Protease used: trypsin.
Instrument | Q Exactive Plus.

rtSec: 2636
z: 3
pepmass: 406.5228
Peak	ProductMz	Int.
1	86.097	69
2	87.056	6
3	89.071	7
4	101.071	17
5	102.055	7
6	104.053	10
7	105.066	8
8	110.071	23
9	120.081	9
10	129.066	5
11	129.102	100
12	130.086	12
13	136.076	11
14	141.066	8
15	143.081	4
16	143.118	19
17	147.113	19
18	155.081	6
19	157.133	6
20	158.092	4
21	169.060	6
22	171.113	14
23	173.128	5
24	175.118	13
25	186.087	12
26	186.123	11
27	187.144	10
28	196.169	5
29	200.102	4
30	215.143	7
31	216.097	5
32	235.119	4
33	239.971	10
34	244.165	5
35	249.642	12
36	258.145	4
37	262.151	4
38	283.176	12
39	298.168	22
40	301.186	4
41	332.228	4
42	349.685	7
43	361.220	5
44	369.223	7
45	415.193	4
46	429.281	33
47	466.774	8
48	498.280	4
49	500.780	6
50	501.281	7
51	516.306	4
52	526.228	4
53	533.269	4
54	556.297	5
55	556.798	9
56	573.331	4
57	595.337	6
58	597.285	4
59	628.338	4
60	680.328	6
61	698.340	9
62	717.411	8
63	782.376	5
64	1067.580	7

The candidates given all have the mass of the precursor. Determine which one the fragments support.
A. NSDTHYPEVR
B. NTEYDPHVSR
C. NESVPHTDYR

Answer: B
Matched b and y ion counts: 1 for A, 8 for B and 1 for C.

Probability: 99%
Peak annotations: a1 at 87.056, imm. E at 102.055, imm. H at 110.071, imm. Y at 136.076, y1-NH3 at 158.092, y1 at 175.118, b2 at 216.097, y4++ at 249.642, y2 at 262.151, y5++ at 298.168, y3 at 361.220, y4 at 498.280, y5 at 595.337